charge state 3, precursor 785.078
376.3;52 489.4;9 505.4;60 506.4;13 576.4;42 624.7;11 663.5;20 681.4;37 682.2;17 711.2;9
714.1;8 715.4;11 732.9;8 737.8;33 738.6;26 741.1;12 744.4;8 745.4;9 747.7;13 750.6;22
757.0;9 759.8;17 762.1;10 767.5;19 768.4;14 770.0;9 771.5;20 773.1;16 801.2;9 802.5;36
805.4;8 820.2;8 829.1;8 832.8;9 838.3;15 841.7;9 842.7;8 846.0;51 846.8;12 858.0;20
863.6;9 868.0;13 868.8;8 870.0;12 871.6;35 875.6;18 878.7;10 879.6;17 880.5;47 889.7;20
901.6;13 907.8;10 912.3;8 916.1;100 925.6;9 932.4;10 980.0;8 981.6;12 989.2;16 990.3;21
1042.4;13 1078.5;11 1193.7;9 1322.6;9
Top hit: (tmt)-MEEDGSTVLGLLESSAEK(tmt)
Confidence: very high
Modifications: a TMT 6/10/11-plex tag on the N-terminus and a TMT 6/10/11-plex tag on K18
Molecular formula: C94[13C]8H171N21[15N]2O37S
Calculated monoisotopic mass: 2352.2136 Da
Intensity explained: 52%
Protein match: Transforming acidic coiled-coil-containing protein 1 (TACC1, O75410)
Position in protein: 563-580
Taxon: Homo sapiens
Neutral mass: 2352.212 Da
Residues the ladder does not order: M1-E2, D4-S6, T7-V8, L9-L11
Interpreted peaks: y1 at 376.3 | y2 at 505.4 | y3 at 576.4 | y4 at 663.5 | y5 at 750.6 | y6 at 879.6 | y12(2+) at 738.6 | y15(2+) at 868.0 | y16(2+) at 932.4 | b8 at 1078.5 | b11(2+) at 681.4 | b12(2+) at 737.8 | b13(2+) at 802.5 | b14(2+) at 846.0 | b15(2+) at 889.7 | b15-18(2+) at 880.5 | b16-18(2+) at 916.1 | y2 iso1 at 506.4

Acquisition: Species of origin: Homo sapiens. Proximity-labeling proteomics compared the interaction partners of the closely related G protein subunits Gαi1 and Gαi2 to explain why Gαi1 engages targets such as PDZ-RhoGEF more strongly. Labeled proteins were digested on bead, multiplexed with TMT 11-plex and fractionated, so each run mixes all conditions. Cleaved with trypsin. The spectra come from Orbitrap Fusion, and fragmentation was by CID. The fragment scans are low resolution (about ±0.5 m/z).